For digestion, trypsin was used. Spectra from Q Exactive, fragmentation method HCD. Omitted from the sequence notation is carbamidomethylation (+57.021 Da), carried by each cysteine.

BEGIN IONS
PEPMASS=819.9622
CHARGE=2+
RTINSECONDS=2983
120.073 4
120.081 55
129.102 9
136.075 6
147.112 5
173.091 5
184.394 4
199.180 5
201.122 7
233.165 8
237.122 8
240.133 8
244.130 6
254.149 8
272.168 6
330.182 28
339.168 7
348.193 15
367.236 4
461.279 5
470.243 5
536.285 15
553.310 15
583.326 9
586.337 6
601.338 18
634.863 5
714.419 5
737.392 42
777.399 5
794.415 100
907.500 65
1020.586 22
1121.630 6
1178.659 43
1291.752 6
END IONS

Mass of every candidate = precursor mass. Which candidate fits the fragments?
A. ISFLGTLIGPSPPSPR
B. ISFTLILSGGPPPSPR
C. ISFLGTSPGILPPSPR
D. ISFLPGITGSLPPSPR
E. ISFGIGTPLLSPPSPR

A fits best.

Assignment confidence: 99%
Identified fragments:
| m/z | ion |
|---|---|
| 120.081 | immonium F |
| 201.122 | b2 |
| 272.168 | y2 |
| 330.182 | b3-H2O |
| 339.168 | GPSP internal |
| 348.193 | b3 |
| 461.279 | b4 |
| 536.285 | y5-NH3 |
| 553.310 | y5 |
| 601.338 | b6-H2O |
| 714.419 | b7-H2O |
| 737.392 | y7 |
| 777.399 | y8-NH3 |
| 794.415 | y8 |
| 907.500 | y9 |
| 1020.586 | y10 |
| 1121.630 | y11 |
| 1178.659 | y12 |
| 1291.752 | y13 |